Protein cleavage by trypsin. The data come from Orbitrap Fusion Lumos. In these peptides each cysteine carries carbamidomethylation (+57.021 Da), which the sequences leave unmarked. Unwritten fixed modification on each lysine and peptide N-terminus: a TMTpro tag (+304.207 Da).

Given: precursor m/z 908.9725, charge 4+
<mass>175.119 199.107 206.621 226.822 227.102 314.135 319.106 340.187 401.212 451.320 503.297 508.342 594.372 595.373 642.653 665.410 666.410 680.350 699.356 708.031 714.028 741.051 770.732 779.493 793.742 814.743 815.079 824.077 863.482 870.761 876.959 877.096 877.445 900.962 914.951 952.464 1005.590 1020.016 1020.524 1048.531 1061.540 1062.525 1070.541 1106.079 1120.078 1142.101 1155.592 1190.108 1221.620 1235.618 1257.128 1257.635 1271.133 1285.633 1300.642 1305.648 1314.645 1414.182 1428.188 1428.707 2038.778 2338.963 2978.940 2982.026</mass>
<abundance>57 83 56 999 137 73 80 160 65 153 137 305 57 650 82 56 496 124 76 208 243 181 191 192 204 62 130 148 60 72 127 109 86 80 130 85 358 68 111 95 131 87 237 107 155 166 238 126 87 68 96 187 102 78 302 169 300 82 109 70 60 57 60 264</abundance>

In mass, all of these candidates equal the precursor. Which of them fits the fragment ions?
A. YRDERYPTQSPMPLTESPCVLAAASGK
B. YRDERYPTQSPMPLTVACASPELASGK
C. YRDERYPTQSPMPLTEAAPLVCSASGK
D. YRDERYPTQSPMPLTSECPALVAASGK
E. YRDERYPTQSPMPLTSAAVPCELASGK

Option B. Totals of matched b and y ions: 11 for A, 20 for B, 11 for C, 11 for D and 12 for E.

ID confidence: 0.99
Fragment annotation: internal PT = 199.107; internal PE = 227.102; internal SPE = 314.135; internal CAS = 319.106; internal PEL = 340.187; y1 = 451.320; y7^2 = 503.297; y2 = 508.342; y3 = 595.373; b13^3 = 642.653; y4 = 666.410; b14^3 = 680.350; b15^3 = 714.028; b17^3 = 770.732; y5 = 779.493; b18^3 = 824.077; b12^2 = 914.951; y7 = 1005.590; b14^2 = 1020.016; b14^2 13C = 1020.524; b15^2 = 1070.541; b16^2 = 1120.078; b17^2 = 1155.592; b18^2 = 1235.618; b19^2 = 1271.133; b20-H2O^2 = 1305.648; b20^2 = 1314.645